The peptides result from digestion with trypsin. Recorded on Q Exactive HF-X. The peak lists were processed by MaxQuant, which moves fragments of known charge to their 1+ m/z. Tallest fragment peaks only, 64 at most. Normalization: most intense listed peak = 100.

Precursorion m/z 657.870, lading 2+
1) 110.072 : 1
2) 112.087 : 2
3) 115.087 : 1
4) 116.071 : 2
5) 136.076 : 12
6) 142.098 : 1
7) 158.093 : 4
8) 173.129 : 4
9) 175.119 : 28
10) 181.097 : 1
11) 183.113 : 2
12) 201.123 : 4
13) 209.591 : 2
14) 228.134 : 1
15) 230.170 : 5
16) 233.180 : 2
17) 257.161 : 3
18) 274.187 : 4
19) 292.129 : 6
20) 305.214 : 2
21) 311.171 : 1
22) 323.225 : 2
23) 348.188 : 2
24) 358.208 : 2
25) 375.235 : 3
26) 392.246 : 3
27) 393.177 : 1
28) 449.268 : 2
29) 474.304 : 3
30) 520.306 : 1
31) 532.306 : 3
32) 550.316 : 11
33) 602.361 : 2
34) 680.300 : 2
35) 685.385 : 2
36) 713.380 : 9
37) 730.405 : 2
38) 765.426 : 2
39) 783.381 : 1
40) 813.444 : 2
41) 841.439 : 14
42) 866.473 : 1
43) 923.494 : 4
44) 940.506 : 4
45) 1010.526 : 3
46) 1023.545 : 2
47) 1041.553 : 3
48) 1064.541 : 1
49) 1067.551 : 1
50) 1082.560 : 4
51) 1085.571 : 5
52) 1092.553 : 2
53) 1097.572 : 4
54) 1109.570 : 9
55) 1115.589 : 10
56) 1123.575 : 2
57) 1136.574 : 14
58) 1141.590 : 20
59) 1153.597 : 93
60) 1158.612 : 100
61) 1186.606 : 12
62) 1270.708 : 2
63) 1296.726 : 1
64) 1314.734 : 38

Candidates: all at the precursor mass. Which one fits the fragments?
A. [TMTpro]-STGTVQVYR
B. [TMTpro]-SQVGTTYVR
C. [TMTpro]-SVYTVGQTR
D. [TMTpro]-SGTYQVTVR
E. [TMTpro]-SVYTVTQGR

It is D, [TMTpro]-SGTYQVTVR. Matched ions (b and y): 5 for A, 6 for B, 3 for C, 15 for D and 3 for E.

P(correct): 99%
Marked peaks:
* 112.087 = immonium R-NH3
* 136.076 = immonium Y
* 158.093 = y1-NH3
* 175.119 = y1
* 257.161 = y2-NH3
* 274.187 = y2
* 305.214 = whole tag
* 358.208 = y3-NH3
* 375.235 = y3
* 392.246 = b1
* 393.177 = internal TYQ
* 449.268 = b2
* 474.304 = y4
* 532.306 = b3-H2O
* 550.316 = b3
* 602.361 = y5
* 685.385 = a4
* 713.380 = b4
* 765.426 = y6
* 813.444 = a5
* 841.439 = b5
* 866.473 = y7
* 923.494 = y8
* 940.506 = b6
* 1023.545 = b7-H2O
* 1041.553 = b7
* 1314.734 = precursor